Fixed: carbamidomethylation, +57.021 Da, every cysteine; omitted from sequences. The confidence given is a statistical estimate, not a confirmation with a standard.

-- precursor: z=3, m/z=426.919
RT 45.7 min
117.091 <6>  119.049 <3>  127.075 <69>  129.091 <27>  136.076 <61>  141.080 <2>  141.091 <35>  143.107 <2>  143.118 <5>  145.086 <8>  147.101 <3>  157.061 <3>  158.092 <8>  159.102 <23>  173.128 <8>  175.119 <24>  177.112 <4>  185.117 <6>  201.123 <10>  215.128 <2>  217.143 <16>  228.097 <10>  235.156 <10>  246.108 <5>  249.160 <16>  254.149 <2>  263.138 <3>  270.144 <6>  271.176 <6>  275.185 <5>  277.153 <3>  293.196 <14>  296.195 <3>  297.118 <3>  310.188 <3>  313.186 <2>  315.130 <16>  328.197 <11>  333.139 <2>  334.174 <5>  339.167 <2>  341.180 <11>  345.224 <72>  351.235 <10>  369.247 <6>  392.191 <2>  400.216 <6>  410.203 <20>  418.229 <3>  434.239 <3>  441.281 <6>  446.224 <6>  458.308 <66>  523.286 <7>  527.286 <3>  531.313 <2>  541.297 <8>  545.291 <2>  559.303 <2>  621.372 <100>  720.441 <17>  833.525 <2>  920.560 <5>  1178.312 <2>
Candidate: ISSASIVYIGLR (confidence 99%)
Formula: C58H99N15O17
Explained intensity: 59%
Bond coverage: 8 of 11
From protein: Arginase-2, mitochondrial (ARG2, P78540)
Observed mass: 1277.735 Da
Residues whose order the peaks leave open: I1-S2, S3-A4, G10-L11
Matched peaks: 136.076 Imm-Y, 158.092 y1-NH3, 173.128 a2, 175.119 y1, 201.123 b2, 228.097 int(SSA-H2O), 246.108 int(SSA), 249.160 int(YI-CO), 263.138 int(VY), 270.144 b3-H2O, 271.176 y2-NH3, 277.153 int(YI), 328.197 y3-NH3, 333.139 int(SSAS), 334.174 int(YIG), 341.180 b4-H2O, 345.224 y3, 418.229 a5, 441.281 y4-NH3, 446.224 b5, 458.308 y4, 531.313 a6, 541.297 b6-H2O, 559.303 b6, 621.372 y5, 720.441 y6, 833.525 y7, 920.560 y8

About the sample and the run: The sample was sourced from Homo sapiens. The spectra were recorded with HCD fragmentation.